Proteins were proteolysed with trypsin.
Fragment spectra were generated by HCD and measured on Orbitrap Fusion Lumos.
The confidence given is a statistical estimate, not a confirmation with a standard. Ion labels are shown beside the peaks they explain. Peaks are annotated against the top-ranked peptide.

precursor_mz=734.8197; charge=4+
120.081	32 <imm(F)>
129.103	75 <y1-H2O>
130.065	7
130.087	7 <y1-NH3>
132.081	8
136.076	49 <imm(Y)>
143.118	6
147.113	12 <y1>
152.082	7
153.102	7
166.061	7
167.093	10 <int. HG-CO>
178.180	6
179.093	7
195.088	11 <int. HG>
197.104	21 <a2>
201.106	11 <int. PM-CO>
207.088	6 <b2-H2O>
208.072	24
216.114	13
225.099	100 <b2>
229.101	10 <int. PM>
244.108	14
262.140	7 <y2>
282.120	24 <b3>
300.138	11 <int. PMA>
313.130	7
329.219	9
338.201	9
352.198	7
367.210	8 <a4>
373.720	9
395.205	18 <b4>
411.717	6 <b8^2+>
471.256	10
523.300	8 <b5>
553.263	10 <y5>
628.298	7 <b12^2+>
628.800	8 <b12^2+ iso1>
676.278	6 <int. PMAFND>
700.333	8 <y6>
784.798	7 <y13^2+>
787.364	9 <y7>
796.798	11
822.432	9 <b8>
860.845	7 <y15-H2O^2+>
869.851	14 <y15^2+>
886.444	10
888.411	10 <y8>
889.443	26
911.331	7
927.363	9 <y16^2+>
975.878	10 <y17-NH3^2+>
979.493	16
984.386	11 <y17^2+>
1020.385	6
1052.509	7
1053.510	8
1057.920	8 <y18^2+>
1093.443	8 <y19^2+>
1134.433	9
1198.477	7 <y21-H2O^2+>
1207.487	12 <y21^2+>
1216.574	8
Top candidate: SHGLKPMAFNDGIYYNSDTSFGSFDK with a calcium ion in place of two protons (+37.947 Da); the site is not settled 90%
Neutral mass: 2935.250 Da